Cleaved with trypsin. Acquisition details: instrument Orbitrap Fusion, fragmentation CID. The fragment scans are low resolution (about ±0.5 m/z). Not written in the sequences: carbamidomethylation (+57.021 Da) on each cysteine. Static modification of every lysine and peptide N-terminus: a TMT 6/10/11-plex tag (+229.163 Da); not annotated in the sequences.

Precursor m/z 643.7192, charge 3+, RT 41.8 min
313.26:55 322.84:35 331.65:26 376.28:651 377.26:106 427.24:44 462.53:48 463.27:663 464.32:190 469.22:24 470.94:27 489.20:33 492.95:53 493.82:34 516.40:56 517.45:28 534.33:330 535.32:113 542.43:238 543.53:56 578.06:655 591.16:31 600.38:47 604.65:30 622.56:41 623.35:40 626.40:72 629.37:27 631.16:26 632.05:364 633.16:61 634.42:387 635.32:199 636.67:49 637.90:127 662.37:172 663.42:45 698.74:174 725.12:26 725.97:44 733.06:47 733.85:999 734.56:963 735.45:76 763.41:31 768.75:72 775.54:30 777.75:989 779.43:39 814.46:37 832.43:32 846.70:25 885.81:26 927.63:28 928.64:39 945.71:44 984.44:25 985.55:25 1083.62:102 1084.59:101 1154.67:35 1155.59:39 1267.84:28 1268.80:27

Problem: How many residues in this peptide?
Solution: 14 residues in total.

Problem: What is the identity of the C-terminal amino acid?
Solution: The residue is lysine (K).

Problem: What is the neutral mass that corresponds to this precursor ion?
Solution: It comes to 1928.136 Da, via (m/z − 1.00728) × 3.

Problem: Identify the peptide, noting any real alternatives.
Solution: LEDQVIGVALQASK
Confidence: 99%

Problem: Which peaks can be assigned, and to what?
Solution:
ion	m/z
y1	376.28
y2	463.27
y3	534.33
y4	662.37
y4++	331.65
y5	775.54
y7	945.71
b5	814.46
b7	984.44
b8	1083.62
b8++	542.43
b9	1154.67
b9++	578.06
b10	1267.84
b10++	634.42
b11++	698.74
b12++	733.85
b13++	777.75
y3-H2O	516.40
y8-NH3	985.55
p-H2O+++	637.90
y1 isotope	377.26
y2 isotope	464.32
y3 isotope	535.32
y4 isotope	663.42
b10 isotope	1268.80

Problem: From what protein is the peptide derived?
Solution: Glutamine and serine-rich protein 1 (QSER1, Q2KHR3), residues 617 to 630.

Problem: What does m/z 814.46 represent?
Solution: The peak at m/z 814.46 is assigned to b5, which represents the first 5 residues (LEDQV), charge 1+.

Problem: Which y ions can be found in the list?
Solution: y1, y2, y3, y4, y5 and y7.

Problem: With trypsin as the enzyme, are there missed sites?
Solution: None present.